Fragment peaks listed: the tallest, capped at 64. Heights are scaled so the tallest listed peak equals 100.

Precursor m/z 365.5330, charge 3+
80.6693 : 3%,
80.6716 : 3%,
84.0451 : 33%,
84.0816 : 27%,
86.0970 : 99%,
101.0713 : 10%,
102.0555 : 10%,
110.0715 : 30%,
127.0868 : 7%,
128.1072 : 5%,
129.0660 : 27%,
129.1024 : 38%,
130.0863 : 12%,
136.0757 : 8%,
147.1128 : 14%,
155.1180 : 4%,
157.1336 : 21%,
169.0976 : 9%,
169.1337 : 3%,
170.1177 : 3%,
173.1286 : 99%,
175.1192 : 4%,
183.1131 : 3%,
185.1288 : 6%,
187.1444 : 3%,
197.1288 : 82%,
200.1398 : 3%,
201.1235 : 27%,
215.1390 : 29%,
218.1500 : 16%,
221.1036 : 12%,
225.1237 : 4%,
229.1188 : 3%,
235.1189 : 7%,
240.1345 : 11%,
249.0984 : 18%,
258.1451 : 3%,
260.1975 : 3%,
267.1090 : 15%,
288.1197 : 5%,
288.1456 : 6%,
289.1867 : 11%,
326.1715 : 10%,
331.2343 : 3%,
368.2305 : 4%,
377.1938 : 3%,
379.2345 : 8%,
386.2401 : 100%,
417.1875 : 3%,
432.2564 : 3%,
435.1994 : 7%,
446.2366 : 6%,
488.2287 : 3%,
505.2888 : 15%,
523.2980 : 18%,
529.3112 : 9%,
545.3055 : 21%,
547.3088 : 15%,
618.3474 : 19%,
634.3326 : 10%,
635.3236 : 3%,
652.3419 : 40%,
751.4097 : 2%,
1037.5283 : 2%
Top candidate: EITVEHPAAK
Est. probability: 99%
Calculated monoisotopic mass: 1093.5768 Da
Bond coverage: 7 of 9
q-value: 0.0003
Protein match: T-complex protein 1 subunit gamma (A0A3Q0KEY1)
Protein's organism: Schistosoma mansoni
Order not shown by the fragments: E1-T3
Fragment ions: y1+ = 147.11; y2+ = 218.15; y3+ = 289.19; y4+ = 386.24; y5+ = 523.30; y6+ = 652.34; y7+ = 751.41; y1-H2O+ = 129.10; y1-NH3+ = 130.09; y2-H2O+ = 200.14; y2-NH3+ = 201.12; y4-H2O+ = 368.23; y6-H2O+ = 634.33; b2-H2O+ = 225.12; b3-H2O+ = 326.17; a1+ = 102.06; a2+ = 215.14; internal PA = 169.10; internal VE = 229.12; internal HP = 235.12; internal PAA = 240.13; internal EH-H2O = 249.10; internal EH = 267.11; internal HPAA = 377.19; internal EHPA = 435.20; immonium E-H2O = 84.05; immonium K-NH3 = 84.08; immonium L/I = 86.10; immonium H = 110.07

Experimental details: The sample was sourced from Schistosoma mansoni. Sample details: material: esophageal fragment; time: adult, 45 days after mouse infection. Digest: trypsin.